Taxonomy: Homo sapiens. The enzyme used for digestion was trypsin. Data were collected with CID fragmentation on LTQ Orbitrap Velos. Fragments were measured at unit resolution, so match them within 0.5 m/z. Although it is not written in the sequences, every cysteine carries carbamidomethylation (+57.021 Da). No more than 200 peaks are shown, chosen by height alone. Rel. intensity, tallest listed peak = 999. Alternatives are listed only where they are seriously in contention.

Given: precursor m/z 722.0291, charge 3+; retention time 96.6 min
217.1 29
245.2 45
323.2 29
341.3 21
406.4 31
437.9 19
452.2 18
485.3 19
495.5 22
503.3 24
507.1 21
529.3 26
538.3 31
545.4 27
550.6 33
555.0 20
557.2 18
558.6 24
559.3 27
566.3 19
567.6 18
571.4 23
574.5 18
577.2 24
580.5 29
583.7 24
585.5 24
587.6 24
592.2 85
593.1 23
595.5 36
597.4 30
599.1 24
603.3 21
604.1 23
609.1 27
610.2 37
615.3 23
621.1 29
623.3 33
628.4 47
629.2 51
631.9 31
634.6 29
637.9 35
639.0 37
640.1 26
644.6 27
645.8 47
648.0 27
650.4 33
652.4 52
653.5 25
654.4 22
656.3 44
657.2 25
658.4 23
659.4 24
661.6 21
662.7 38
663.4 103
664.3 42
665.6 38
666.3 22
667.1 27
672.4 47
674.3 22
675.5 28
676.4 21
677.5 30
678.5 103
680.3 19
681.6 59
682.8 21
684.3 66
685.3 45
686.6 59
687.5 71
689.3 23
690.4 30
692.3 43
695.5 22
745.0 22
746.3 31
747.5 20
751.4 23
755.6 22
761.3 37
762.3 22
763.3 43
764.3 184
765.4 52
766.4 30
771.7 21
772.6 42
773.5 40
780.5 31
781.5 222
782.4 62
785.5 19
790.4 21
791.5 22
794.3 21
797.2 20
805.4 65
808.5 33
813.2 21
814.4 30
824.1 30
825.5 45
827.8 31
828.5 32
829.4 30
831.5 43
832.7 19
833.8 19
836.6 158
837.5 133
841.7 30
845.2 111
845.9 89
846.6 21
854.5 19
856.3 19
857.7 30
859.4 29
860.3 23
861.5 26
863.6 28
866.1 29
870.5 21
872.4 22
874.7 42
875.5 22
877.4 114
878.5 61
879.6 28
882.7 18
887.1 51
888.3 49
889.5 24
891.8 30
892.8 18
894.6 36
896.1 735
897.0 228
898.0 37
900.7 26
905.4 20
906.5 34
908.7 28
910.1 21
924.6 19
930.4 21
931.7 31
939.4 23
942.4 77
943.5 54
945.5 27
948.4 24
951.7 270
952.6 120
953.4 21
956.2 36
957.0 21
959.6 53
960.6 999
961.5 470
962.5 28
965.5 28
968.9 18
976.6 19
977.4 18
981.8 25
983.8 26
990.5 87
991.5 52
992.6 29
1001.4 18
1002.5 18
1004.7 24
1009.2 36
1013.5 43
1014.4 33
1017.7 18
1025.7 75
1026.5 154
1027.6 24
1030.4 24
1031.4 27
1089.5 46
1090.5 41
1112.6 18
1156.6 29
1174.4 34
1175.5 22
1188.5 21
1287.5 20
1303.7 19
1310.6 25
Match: LMETQEEDVVLLTAGEHNK[+8.0142], probability 99%
Modifications: a heavy SILAC label on K19
Precursor error: +2.1 ppm
Explained intensity: 35%
Backbone bonds with an ion: 10 of 18
Protein's organism: Homo sapiens
Precursor neutral mass: 2163.065 Da
Matched peaks: 592.2 = y5, 593.1 = y5 13C, 603.3 = b5, 663.4 = y6, 664.3 = y6 13C, 678.5 = y18-H2O+++, 764.3 = y7, 765.4 = y7 13C, 781.5 = y14++, 836.6 = y15-H2O++, 845.2 = y15++, 877.4 = y8, 878.5 = y8 13C, 896.1 = y16++, 951.7 = y17-H2O++, 960.6 = y17++, 990.5 = y9, 991.5 = y9 13C, 1089.5 = y10